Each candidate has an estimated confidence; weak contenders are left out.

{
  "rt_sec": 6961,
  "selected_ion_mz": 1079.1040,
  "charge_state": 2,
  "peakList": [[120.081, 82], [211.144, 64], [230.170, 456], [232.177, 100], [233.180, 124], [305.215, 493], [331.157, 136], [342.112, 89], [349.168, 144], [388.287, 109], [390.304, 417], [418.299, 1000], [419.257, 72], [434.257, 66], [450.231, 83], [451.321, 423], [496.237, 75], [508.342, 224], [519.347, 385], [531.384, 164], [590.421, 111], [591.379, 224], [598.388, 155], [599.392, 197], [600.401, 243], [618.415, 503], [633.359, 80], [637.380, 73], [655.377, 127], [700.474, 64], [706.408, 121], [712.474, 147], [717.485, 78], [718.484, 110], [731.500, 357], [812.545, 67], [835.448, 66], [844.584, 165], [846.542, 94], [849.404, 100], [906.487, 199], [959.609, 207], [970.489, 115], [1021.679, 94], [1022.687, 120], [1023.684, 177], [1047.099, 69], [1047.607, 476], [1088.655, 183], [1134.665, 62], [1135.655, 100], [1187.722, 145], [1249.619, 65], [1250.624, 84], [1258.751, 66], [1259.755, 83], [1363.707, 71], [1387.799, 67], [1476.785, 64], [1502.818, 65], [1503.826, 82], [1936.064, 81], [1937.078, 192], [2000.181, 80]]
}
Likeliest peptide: (tmtpro)-ITVLLDEVAEDM(ox)GK(tmtpro)
Estimated confidence: confident
Calculated mass: 2156.1896 Da
Explained intensity: 59%
Bond coverage: 13 of 13
Residues whose order the peaks leave open: none
Matched peaks:
b1: 418.30
b3: 618.42
whole tag: 305.22
y1: 451.32
a1: 390.30
b2: 519.35
b4: 731.50
b3-H2O: 600.40
y3-CH4SO: 591.38
y2: 508.34
b6: 959.61
y6-CH4SO: 906.49
b7: 1088.66
b5: 844.58
b8: 1187.72
y3: 655.38
y4-CH4SO: 706.41
y6: 970.49
a3: 590.42
y9-CH4SO isotope: 1250.62
b9 isotope: 1259.76
b11 isotope: 1503.83
precursor-CH4SO 2+: 1047.10
b10: 1387.80
y5-CH4SO: 835.45
b9: 1258.75
y9-CH4SO: 1249.62
b11: 1502.82

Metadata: Sample details: organism: Homo sapiens; influenza A virus; strain: A549; material: cells; fraction: F14. Protein digestion was performed with trypsin. Fragmentation: HCD.